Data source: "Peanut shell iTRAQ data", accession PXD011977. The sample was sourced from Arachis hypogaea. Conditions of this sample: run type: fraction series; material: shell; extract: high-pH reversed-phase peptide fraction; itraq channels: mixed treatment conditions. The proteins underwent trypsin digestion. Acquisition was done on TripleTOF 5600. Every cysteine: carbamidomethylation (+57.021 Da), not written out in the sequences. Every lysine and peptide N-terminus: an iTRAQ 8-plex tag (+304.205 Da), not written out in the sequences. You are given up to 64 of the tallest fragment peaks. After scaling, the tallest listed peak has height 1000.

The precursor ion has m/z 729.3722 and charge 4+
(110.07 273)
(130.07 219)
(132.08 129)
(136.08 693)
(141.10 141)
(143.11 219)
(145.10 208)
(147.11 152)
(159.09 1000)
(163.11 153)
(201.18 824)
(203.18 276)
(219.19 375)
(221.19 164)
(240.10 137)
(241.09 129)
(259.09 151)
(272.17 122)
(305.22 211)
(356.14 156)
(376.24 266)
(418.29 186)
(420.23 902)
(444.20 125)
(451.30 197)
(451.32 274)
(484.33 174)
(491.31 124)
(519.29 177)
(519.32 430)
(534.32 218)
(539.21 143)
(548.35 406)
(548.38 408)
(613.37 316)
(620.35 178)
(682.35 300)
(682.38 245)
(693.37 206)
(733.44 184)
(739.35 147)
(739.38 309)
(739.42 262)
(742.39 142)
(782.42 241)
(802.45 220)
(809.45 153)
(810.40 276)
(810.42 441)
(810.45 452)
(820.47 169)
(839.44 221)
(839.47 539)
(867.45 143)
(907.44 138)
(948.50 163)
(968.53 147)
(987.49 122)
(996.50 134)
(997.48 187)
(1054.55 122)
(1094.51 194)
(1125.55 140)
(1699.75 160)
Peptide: DVYGAWEQYLGLEHTDNAPK
How sure: 99%
Formula: C118[13C]14H196N32[15N]2O40
Theoretical neutral mass: 2913.4758 Da
Precursor error: -5.5 ppm
Intensity explained: 36%
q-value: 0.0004
Stretches of unproven order: Q8-L10, G11-D16, N17-A18
Labelled peaks: y1+ 451.32, y2+ 548.38, y4+ 733.44, y10++ 693.37, b1+ 420.23, b2+ 519.32, b3+ 682.38, b4+ 739.38, b5+ 810.42, b6+ 996.50, b7+ 1125.55, a2+ 491.31, imm(H) 110.07, imm(Y) 136.08, imm(W) 159.09, cleaved tag 305.22